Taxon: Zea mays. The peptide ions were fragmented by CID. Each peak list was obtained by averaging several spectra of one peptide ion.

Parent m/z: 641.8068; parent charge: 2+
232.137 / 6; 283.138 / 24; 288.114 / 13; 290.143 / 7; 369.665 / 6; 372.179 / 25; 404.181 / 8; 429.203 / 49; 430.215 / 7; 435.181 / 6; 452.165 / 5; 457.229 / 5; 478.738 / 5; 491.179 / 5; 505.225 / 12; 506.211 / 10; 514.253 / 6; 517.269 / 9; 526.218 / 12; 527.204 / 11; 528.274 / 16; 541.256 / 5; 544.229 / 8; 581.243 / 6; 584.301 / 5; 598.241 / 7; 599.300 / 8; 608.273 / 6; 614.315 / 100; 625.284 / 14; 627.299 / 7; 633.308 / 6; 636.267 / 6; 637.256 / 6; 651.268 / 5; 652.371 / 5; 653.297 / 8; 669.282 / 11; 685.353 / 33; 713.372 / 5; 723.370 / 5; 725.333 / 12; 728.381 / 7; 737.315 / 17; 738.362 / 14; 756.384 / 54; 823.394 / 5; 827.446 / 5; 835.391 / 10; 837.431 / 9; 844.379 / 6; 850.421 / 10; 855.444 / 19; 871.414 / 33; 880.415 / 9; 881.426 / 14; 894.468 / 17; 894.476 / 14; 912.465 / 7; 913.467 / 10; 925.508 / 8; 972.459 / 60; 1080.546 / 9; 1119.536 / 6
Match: YFTDAAPIGN[Deamidated]GR (confidence 99%)
Elemental formula: C57H83N15O19; Theoretical neutral mass: 1281.5990 Da; Explained intensity: 45%; Backbone bonds with an ion: 9 of 11
Peak annotations:
mz,ion
614.32,y6
972.46,y10
756.38,y8
871.41,y9
685.35,y7
283.14,a2
288.11,internal-TDA
669.28,b6
527.20,b4
517.27,y5
404.18,y4
598.24,b5
232.14,y2
1119.54,y11
435.18,internal-FTDA
651.27,b6-H2O